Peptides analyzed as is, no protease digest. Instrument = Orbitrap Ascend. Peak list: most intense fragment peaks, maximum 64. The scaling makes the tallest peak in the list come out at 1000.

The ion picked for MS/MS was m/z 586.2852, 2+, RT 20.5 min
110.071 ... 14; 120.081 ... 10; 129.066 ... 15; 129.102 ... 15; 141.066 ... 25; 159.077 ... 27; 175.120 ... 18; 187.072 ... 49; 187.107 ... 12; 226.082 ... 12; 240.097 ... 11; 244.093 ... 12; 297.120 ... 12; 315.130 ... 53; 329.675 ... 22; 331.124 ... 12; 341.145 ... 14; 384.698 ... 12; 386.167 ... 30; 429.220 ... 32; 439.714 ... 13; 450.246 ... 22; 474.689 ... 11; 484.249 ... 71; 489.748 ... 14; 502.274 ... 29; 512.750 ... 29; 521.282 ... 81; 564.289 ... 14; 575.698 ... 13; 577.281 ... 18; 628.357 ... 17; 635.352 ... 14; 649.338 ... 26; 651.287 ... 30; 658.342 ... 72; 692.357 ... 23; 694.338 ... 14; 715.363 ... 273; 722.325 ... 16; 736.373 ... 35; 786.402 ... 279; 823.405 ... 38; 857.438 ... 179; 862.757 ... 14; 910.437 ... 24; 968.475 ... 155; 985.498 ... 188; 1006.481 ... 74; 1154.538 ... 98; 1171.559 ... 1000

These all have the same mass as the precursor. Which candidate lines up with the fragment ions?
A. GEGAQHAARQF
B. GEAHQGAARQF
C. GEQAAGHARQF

C, sequence GEQAAGHARQF. Matches (b and y ions) = 12 for A, 9 for B and 16 for C.

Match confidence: 99%
Annotated peaks:
- 450.246: y3
- 521.282: y4
- 658.342: y5
- 329.675: y5^2
- 715.363: y6
- 786.402: y7
- 857.438: y8
- 429.220: y8^2
- 985.498: y9
- 187.072: b2
- 315.130: b3
- 386.167: b4
- 651.287: b7
- 722.325: b8
- 439.714: b9^2
- 1006.481: b10
- 968.475: y9-NH3
- 297.120: b3-H2O
- 159.077: a2
- 577.281: precursor-H2O^2
- 1171.559: precursor
- 129.066: int(AG)
- 110.071: immonium H
- 120.081: immonium F